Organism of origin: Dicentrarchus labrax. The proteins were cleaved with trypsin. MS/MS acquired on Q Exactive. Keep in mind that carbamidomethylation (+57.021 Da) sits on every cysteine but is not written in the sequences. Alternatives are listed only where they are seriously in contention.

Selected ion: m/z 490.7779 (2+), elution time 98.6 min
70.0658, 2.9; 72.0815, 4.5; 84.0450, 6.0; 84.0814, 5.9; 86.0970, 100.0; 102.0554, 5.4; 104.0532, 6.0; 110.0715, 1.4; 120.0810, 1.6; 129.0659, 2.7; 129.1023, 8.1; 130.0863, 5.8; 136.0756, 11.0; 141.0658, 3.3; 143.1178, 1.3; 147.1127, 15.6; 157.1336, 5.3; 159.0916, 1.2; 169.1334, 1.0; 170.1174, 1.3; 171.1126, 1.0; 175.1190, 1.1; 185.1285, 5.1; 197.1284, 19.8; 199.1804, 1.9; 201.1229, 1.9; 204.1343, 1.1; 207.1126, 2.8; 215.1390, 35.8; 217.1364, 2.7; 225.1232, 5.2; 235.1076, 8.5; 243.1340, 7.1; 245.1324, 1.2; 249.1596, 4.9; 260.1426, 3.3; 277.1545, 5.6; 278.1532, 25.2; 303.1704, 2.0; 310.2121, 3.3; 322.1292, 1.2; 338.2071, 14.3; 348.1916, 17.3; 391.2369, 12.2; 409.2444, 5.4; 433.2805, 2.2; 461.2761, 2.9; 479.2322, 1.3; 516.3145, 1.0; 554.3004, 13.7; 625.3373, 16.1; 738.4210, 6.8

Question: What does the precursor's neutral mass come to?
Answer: 979.541 Da, which is the difference m/z − 1.00728 multiplied by 2.

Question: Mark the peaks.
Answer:
147.1127: y1 +K
278.1532: y2 +M
391.2369: y3 +I
554.3004: y4 +Y
625.3373: y5 +A
738.4210: y6 +L
243.1340: b2 +EL
129.1023: y1-H2O
130.0863: y1-NH3
260.1426: y2-H2O
225.1232: b2-H2O
338.2071: b3-H2O
409.2444: b4-H2O
102.0554: a1
215.1390: a2
157.1336: internal-LA-CO
185.1285: internal-LA
207.1126: internal-AY-CO
217.1364: internal-IM-CO
235.1076: internal-AY
245.1324: internal-IM
249.1596: internal-YI-CO
277.1545: internal-YI
348.1916: internal-LAY
461.2761: internal-LLAY
479.2322: internal-AYIM
84.0450: immonium E-H2O
84.0814: immonium K-NH3
86.0970: immonium L/I
104.0532: immonium M
136.0756: immonium Y

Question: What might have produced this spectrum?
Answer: ELLAYIMK
Probability: 0.99